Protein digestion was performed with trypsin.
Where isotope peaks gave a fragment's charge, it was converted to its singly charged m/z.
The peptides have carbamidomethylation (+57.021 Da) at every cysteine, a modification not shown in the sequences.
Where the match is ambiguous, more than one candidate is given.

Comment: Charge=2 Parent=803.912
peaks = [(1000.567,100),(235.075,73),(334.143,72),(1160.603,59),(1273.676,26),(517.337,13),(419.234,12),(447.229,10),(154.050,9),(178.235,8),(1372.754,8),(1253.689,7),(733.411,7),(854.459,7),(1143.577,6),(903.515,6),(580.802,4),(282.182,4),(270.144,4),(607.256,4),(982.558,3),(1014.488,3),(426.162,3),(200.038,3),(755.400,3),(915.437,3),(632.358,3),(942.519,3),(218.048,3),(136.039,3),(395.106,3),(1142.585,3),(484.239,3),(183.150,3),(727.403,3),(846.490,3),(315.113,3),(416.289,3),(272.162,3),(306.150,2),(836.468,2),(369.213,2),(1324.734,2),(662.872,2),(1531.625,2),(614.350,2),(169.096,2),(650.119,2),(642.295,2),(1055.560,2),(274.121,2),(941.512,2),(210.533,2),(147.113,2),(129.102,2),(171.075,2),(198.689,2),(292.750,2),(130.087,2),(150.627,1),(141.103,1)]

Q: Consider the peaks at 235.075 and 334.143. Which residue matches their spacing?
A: With a residue mass of 99.068, valine (V) matches the gap of 99.068.

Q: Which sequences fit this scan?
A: SM[Oxidation]VICPGLTDTGLVK (almost certain, 99%)

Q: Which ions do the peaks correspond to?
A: {"147.113": "y1", "416.289": "y4", "517.337": "y5", "632.358": "y6", "733.411": "y7", "846.490": "y8", "903.515": "y9", "1000.567": "y10", "1160.603": "y11", "580.802": "y11++", "1273.676": "y12", "1372.754": "y13", "235.075": "b2", "334.143": "b3", "447.229": "b4", "607.256": "b5", "129.102": "y1-H2O", "130.087": "y1-NH3", "614.350": "y6-H2O", "982.558": "y10-H2O", "1142.585": "y11-H2O", "1143.577": "y11-NH3", "171.075": "b2-CH4SO", "270.144": "b3-CH4SO", "306.150": "a3", "419.234": "a4", "272.162": "int GLT", "274.121": "int IC", "315.113": "int CPG", "369.213": "int PGLT", "484.239": "int PGLTD"}

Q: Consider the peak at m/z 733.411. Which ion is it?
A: What appears at m/z 733.411 is y7, namely the last 7 residues (TDTGLVK), charge 1+.